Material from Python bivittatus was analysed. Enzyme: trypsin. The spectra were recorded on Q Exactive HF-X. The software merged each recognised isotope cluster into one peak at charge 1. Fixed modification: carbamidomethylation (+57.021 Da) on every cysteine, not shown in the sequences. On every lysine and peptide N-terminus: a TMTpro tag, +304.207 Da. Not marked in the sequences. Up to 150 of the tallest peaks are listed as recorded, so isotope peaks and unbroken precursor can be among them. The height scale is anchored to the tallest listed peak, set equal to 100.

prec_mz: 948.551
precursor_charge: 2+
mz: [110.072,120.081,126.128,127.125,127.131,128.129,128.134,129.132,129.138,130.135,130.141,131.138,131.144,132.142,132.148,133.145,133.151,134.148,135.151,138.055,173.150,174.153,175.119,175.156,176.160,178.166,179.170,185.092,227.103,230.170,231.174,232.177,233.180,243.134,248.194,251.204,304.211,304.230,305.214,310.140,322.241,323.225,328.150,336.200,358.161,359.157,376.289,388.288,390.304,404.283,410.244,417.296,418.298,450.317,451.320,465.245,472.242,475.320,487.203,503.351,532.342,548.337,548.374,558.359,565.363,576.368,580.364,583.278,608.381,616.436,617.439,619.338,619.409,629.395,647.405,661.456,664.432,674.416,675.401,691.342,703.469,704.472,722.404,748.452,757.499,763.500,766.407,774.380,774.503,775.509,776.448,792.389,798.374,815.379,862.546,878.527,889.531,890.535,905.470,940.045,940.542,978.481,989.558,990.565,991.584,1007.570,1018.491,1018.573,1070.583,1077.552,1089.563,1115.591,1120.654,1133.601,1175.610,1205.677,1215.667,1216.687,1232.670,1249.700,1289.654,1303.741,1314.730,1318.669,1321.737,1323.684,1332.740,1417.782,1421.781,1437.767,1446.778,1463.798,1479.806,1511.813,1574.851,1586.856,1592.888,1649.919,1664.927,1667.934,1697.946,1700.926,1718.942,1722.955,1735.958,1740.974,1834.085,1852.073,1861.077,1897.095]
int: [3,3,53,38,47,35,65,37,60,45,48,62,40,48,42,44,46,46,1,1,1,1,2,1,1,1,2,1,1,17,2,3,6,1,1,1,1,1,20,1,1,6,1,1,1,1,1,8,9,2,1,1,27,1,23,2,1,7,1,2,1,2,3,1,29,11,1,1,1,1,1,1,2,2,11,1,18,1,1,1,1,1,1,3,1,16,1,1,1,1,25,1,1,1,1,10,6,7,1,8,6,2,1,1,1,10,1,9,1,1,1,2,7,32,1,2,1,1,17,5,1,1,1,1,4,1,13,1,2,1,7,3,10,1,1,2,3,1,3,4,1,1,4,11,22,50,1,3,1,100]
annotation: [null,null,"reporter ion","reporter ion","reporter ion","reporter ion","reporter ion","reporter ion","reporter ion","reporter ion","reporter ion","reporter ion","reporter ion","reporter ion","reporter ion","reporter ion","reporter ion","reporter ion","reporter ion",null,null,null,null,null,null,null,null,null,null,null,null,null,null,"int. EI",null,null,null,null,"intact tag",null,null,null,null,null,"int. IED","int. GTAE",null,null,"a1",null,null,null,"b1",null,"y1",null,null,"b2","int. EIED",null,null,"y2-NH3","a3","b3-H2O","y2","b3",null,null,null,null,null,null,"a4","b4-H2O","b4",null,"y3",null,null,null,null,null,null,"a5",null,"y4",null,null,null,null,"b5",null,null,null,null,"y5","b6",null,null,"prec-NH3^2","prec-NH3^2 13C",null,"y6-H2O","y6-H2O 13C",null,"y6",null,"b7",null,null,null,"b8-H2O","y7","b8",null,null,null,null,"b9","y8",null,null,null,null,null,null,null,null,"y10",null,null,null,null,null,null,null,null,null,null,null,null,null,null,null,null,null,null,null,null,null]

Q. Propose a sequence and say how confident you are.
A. LGTAEIEDVVNK
Chance of being right: 0.99